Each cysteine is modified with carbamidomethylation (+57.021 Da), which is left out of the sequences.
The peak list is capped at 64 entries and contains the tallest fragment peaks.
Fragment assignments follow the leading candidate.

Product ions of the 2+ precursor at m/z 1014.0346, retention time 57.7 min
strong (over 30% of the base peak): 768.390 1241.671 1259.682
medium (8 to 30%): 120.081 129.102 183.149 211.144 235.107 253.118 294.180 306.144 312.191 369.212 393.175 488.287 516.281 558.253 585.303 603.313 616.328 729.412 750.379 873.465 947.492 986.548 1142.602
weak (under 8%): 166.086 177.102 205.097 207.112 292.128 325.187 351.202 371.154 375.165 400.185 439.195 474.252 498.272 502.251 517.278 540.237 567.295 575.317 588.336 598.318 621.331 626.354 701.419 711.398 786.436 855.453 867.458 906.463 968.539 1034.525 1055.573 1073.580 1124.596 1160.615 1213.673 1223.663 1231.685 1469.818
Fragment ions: 166.086 = y1 +F | 253.118 = y2 +S | 400.185 = y3 +F | 558.253 = y5 +TG | 768.390 = y7 +PL | 867.458 = y8 +V | 616.328 = b6 | 729.412 = b7 +L | 786.436 = b8 +G | 873.465 = b9 +S | 986.548 = b10 +L | 1073.580 = b11 +S | 1160.615 = b12 +S | 1259.682 = b13 +V | 1469.818 = b15 +PL | 235.107 = y2-H2O | 439.195 = y4-H2O | 750.379 = y7-H2O | 211.144 = b2-NH3 | 325.187 = b3-H2O | 598.318 = b6-H2O | 711.398 = b7-H2O | 855.453 = b9-H2O | 968.539 = b10-H2O | 1055.573 = b11-H2O | 1142.602 = b12-H2O | 1241.671 = b13-H2O | 588.336 = a6 | 701.419 = a7 | 1231.685 = a13 | 177.102 = int. GF-CO | 205.097 = int. GF | 292.128 = int. GFS | 294.180 = int. PLT-H2O | 306.144 = int. TGF | 312.191 = int. PLT | 369.212 = int. PLTG | 393.175 = int. TGFS | 516.281 = int. PLTGF | 603.313 = int. PLTGFS | 120.081 = Imm-F
Interpretation: KVDSSVLGSLSSVPLTGFSF [firm]
Mods: none
Chemical formula: C92H147N21O30
Error: -3.8 ppm
Source protein: Nuclear pore complex protein Nup50 (NUP50, Q9UKX7)
Protein's organism: Homo sapiens
Order taken from the database: K1-V6, P14-L15, T16-G17

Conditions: Sample from Homo sapiens. The peptide ions were fragmented by HCD.